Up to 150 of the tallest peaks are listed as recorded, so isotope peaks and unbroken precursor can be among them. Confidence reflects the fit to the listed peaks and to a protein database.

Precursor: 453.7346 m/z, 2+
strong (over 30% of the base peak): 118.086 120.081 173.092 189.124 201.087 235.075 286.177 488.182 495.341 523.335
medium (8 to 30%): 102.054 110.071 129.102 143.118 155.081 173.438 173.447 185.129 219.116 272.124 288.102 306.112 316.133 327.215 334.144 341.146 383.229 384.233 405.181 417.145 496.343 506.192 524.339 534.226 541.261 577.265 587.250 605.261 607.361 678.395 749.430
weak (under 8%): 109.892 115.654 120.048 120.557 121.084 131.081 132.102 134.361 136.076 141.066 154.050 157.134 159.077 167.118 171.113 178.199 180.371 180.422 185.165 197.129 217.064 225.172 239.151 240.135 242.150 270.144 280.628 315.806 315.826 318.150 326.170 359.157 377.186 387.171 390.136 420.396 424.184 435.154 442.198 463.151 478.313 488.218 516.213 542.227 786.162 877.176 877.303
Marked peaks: 102.054 immonium E; 118.086 y1; 171.113 y2-H2O; 173.092 a2; 189.124 y2; 201.087 b2; 272.124 b3; 288.102 ASM(+15.99)-H2O internal; 306.112 ASM(+15.99) internal; 316.133 SM(+15.99)V-H2O internal; 334.144 SM(+15.99)V internal; 341.146 b4-H2O; 359.157 b4; 405.181 ASM(+15.99)V internal; 435.154 EASM(+15.99) internal; 488.182 b5-H2O; 506.192 b5; 541.261 b6-CH4SO; 577.265 a6; 587.250 b6-H2O; 605.261 b6
Likeliest peptide: AEASM(+15.99)VIAV
Conf.: confident, 99%
Mods: oxidation on M5
Theoretical neutral mass: 905.4528 Da
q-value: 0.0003
From protein: DNA damage-binding protein 1 (DDB1, Q16531)
Location: 214-222
Species: Homo sapiens
Measured neutral mass: 905.455 Da

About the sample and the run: The origin of the sample is Homo sapiens. Proteolytic digestion was not part of the sample preparation. The experiment used Orbitrap Fusion as its mass spectrometer.